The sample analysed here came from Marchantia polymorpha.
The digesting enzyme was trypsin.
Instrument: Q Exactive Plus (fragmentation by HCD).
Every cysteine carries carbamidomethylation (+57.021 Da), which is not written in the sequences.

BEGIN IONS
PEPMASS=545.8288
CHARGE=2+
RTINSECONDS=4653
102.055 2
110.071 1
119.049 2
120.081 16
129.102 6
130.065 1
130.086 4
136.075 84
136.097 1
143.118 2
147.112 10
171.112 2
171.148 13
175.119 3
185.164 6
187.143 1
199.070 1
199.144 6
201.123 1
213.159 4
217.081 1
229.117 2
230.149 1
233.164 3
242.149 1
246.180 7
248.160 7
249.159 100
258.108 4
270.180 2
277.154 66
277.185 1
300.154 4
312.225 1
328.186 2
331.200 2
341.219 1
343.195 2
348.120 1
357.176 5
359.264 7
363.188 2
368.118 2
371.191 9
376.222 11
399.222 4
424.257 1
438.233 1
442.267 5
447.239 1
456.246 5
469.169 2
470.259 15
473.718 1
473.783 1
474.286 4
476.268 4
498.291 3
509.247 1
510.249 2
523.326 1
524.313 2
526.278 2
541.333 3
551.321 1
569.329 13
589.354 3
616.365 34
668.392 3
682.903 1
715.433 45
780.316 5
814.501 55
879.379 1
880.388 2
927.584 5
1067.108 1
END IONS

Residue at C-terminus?
K, lysine.

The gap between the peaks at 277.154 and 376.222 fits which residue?
Taking the difference yields 99.068, in agreement with valine (V), residue mass 99.068.

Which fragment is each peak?
y1-H2O 129.102
y1-NH3 130.086
imm(Y) 136.075
int. VA-CO 143.118
y1 147.112
int. VA 171.112
int. VV-CO 171.148
int. LV-CO 185.164
int. VV 199.144
int. DL-CO 201.123
int. LV 213.159
int. DL 229.117
int. VAA 242.149
y2 246.180
a2 249.159
int. AAD 258.108
int. VVA 270.180
b2 277.154
int. ADL 300.154
int. LVV 312.225
int. DLV 328.186
int. VVAA 341.219
int. VAAD 357.176
y3 359.264
int. AADL 371.191
b3 376.222
int. ADLV 399.222
y4 474.286
y6 616.365
y7 715.433
y8 814.501
y9 927.584

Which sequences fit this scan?
YLVVAADLVK 99%

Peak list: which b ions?
b2 and b3.

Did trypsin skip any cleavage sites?
None were missed.

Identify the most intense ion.
The signal at m/z 249.159 is annotated a2: the first 2 residues (YL), charge 1+, minus CO.